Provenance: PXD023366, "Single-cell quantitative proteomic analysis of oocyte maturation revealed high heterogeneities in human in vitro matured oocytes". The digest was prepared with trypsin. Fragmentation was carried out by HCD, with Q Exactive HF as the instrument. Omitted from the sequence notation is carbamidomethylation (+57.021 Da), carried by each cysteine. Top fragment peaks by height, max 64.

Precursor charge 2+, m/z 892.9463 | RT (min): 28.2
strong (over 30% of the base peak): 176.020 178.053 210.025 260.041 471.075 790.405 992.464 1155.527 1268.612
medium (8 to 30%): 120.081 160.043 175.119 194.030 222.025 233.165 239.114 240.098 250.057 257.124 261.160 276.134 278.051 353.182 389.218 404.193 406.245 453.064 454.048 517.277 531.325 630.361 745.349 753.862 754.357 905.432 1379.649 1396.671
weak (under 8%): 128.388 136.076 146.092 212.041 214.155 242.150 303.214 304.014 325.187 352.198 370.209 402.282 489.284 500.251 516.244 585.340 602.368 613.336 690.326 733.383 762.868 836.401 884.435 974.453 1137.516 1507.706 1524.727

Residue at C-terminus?
R = arginine.

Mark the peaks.
175.119,y1 +R
303.214,y2 +K
402.282,y3 +V
531.325,y4 +E
733.383,y6 +SD
790.405,y7 +G
905.432,y8 +D
992.464,y9 +S
1155.527,y10 +Y
1268.612,y11 +I
1396.671,y12 +Q
1524.727,y13 +Q
762.868,y13²⁺
836.401,y14²⁺ +F
261.160,b2 +LF
389.218,b3 +Q
517.277,b4 +Q
630.361,b5 +I
974.453,y9-H2O
1137.516,y10-H2O
1379.649,y12-NH3
690.326,y12-NH3²⁺
1507.706,y13-NH3
753.862,y13-H2O²⁺
754.357,y13-NH3²⁺
500.251,b4-NH3
613.336,b5-NH3
233.165,a2
489.284,a4
602.368,a5
884.435,prec-NH3²⁺
214.155,internal QI-CO
242.150,internal QI
257.124,internal QQ
276.134,internal FQ
370.209,internal QQI
404.193,internal FQQ
120.081,imm F
136.076,imm Y

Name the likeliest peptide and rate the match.
LFQQIYSDGSDEVKR, probability 99%

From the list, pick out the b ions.
b2, b3, b4 and b5.

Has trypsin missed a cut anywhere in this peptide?
The number of missed sites is 1: after K14.

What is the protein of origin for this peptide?
Protein SGT1 homolog (SUGT1, Q9Y2Z0), residues 312 to 326.

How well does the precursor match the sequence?
That is an error of +2.2 ppm, since the calculated m/z is 892.9443.